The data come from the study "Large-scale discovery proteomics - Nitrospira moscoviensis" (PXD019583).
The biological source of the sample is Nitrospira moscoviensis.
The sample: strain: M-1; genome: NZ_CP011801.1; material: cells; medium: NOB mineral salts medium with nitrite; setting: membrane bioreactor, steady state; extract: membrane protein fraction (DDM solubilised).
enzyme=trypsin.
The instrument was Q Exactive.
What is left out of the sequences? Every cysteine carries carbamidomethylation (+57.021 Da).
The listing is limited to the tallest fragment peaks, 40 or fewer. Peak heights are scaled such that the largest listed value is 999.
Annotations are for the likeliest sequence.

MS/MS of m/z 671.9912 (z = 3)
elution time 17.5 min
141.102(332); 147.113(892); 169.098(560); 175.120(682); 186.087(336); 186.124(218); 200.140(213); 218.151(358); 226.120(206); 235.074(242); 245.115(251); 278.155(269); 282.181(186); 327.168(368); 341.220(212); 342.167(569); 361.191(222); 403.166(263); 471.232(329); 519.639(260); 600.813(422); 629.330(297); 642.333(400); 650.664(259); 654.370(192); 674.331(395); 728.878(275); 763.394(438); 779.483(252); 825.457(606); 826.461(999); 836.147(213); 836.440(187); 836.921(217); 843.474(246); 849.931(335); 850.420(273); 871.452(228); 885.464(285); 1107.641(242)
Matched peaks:
ion	m/z
y1	147.113
y2	278.155
b10++	600.813
b11++	674.331
y3-CH4SO	361.191
b7-H2O	885.464
Best candidate: RLREQGYAPEM(ox)IEM(ox)MK
Certainty: 0.80
Close rivals: RLREQGYAPEM(ox)IEMM(ox)K (0.05)